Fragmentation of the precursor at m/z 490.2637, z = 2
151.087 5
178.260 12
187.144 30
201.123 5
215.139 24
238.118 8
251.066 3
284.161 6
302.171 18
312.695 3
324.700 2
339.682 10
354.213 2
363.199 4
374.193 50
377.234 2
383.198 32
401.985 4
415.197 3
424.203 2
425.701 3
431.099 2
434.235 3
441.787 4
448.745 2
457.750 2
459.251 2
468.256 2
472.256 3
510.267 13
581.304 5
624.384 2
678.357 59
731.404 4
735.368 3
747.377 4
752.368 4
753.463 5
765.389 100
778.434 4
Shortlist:
#1 TLSPAFSTR	99%
Chemical formula: C43H70N12O14
Precursor mass error: -0.6 ppm
Share of listed intensity explained: 80%
Cleavages seen: 5 of 8
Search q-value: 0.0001
Protein match: Staphylococcal nuclease domain-containing protein 1 (SND1, Q7KZF4)
Location: 779-787
Protein's organism: Homo sapiens
Neutral mass: 978.513 Da
Marked peaks:
151.087 5 unassigned
178.260 12 unassigned
187.144 30 a2+
201.123 5 internal LS
215.139 24 b2+
238.118 8 unassigned
251.066 3 unassigned
284.161 6 b3-H2O+
302.171 18 b3+
312.695 3 unassigned
324.700 2 unassigned
339.682 10 y6++
354.213 2 unassigned
363.199 4 y3+
374.193 50 y7-H2O++
377.234 2 unassigned
383.198 32 y7++
401.985 4 unassigned
415.197 3 unassigned
424.203 2 unassigned
425.701 3 unassigned
431.099 2 unassigned
434.235 3 unassigned
441.787 4 unassigned
448.745 2 unassigned
457.750 2 unassigned
459.251 2 unassigned
468.256 2 unassigned
472.256 3 unassigned
510.267 13 y4+
581.304 5 y5+
624.384 2 unassigned
678.357 59 y6+
731.404 4 unassigned
735.368 3 unassigned
747.377 4 y7-H2O+
752.368 4 unassigned
753.463 5 unassigned
765.389 100 y7+
778.434 4 unassigned

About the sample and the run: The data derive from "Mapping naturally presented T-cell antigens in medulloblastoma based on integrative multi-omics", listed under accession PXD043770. The sample comes from Homo sapiens. The peptides under study were measured in the absence of a protease digestion step. Data were collected with CID fragmentation on Orbitrap Fusion Lumos.